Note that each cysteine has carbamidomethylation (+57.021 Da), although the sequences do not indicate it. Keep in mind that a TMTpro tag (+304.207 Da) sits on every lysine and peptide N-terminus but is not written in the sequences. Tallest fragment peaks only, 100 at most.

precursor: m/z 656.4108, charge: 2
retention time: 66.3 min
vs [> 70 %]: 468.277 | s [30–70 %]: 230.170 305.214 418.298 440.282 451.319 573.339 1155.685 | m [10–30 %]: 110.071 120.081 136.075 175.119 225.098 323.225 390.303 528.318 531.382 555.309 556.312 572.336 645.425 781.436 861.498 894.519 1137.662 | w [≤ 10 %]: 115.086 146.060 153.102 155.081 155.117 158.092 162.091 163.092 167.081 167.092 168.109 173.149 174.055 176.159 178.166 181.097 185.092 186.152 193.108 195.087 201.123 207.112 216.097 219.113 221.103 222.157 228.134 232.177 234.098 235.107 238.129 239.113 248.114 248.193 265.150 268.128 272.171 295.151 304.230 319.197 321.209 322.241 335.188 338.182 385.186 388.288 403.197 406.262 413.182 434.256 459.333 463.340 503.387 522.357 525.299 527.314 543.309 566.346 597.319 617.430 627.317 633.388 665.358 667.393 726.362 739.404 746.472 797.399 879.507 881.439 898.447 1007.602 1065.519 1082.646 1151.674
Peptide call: ILASGDK
Est. probability: 0.75
Close rivals: something unlisted, probability 0.25
Observed mass: 1310.807 Da
Explained peaks:
tag ion 305.214
a1 390.303
b1 418.298
y1 451.319
a2 503.387
b2 531.382
y2 566.346
b5 746.472
y5 781.436
b6 861.498
y6 894.519

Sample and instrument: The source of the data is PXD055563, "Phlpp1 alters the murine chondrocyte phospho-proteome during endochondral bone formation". Organism: Mus musculus. Recorded for this sample: material: chondrocytes; extract: total protein (unenriched); fraction: 01. Enzyme used for proteolysis: trypsin. The measurements were made on Orbitrap Fusion Lumos.